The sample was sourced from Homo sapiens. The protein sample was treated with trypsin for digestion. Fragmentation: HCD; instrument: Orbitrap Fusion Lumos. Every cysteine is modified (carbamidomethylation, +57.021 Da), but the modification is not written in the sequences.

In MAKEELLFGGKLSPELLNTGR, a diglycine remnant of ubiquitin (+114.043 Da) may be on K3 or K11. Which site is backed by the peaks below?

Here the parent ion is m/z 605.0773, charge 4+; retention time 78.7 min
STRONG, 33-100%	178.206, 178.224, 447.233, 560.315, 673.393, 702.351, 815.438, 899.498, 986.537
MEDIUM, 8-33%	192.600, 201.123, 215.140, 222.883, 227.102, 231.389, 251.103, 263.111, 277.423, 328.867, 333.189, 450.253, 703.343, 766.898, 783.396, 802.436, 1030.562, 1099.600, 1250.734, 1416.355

A modification at K11 accounts for b6 at 702.351 and b7 at 815.438, whereas one at K3 does not. K11 is the site: MAKEELLFGGK(+114.04)LSPELLNTGR.

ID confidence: confident, 99%
Annotation: 560.315 y5 | 447.233 y4 | 702.351 b6 | 815.438 b7 | 899.498 y8 | 673.393 y6 | 986.537 y9 | 1099.600 y10 | 201.123 int. LS | 802.436 y7 | 450.253 y8^2+ | 227.102 int. PE | 333.189 y3